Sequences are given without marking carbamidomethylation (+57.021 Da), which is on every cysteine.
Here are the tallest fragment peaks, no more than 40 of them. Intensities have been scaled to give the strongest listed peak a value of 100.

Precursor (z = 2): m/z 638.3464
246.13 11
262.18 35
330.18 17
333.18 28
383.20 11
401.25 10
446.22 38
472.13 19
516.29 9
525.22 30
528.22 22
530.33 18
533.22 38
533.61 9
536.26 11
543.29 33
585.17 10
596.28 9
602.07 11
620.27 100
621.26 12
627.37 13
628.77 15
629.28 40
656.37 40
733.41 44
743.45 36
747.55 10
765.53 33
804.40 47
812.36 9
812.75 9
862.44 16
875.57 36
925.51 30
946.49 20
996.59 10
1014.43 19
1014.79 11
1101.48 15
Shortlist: {"SELAAALSSIASR": "99%"}
Modifications: none
Mass error: -3.7 ppm
Bond coverage: 11 of 12
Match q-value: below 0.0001
Neutral mass: 1274.678 Da
Marked peaks: 262.18 is y2, 333.18 is y3, 446.22 is y4, 533.22 is y5, 620.27 is y6, 733.41 is y7, 804.40 is y8, 875.57 is y9, 946.49 is y10, 530.33 is y11^2, 330.18 is b3, 401.25 is b4, 472.13 is b5, 543.29 is b6, 656.37 is b7, 743.45 is b8, 1014.43 is b11, 1101.48 is b12, 516.29 is y5-NH3, 383.20 is b4-H2O, 525.22 is b6-H2O, 812.36 is b9-H2O, 925.51 is b10-H2O, 996.59 is b11-H2O, 629.28 is parent-H2O^2, 621.26 is y6 13C

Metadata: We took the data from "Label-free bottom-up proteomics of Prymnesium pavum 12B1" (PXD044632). The analysed material came from Prymnesium parvum. Conditions of this sample: strain: 12B1; material: lyophilized cell pellet; extract: tryptic peptides (urea/SDS lysate). Proteolysis: trypsin. For these measurements the instrument was Orbitrap Fusion and fragmentation was done by CID. MS2 resolution: low (0.5 m/z tolerance).